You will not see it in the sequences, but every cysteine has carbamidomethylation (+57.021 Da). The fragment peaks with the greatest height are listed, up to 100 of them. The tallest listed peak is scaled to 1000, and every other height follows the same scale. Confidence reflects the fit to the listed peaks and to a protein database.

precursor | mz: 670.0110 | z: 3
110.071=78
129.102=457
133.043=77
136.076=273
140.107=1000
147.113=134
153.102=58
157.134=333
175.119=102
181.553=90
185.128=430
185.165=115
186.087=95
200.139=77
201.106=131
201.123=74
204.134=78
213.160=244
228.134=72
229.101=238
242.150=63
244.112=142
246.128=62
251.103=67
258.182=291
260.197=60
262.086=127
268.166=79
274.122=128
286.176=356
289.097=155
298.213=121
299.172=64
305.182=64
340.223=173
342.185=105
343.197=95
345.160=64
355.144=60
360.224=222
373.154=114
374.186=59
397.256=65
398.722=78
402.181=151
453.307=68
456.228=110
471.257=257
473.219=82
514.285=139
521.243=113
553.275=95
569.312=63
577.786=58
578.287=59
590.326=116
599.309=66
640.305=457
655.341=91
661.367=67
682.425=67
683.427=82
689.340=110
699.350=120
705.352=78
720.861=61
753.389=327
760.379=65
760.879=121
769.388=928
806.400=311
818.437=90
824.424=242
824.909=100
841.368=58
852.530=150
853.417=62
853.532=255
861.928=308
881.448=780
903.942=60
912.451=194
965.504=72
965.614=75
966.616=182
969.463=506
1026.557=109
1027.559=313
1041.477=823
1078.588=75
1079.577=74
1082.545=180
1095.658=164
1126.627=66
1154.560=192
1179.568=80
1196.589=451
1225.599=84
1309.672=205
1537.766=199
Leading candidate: K(+56.03)TGQPMINLYTDRETGK (70%); else (+56.03)-KTGQPMINLYTDRETGK (20%)
The fragments leave the site open.
Source protein: RNA-binding protein FUS (FUS, P35637); Location: 316-332; Neutral mass: 2007.011 Da
Explained peaks, taking the likeliest candidate:
ion	m/z
y1	147.113
y2	204.134
y3	305.182
y5	590.326
y6	705.352
y7	806.400
y8	969.463
y9	1082.545
y10	1196.589
y11	1309.672
y11^2	655.341
y12^2	720.861
y13	1537.766
y13^2	769.388
y15^2	861.928
y16^2	912.451
b2	286.176
b3	343.197
b4	471.257
b6	699.350
y1-H2O	129.102
y10-NH3	1179.568
y13-H2O^2	760.379
y13-NH3^2	760.879
y14-NH3^2	824.909
y15-NH3^2	853.417
y16-NH3^2	903.942
b2-H2O	268.166
a1	157.134
a2	258.182
int. PMI	342.185
int. PMIN	456.228
int. PMINL	569.312
immonium Y	136.076

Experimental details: The study covers Escherichia coli and Homo sapiens. The sample: strain: A549; material: cells; treatment: no fixation; dose: 1 mM labeling reagent; time: 30 min labeling; medium: Ham's F-12K with 10% FBS. Peptides were produced with trypsin as the protease. Instrument: Orbitrap Eclipse (fragmentation by HCD).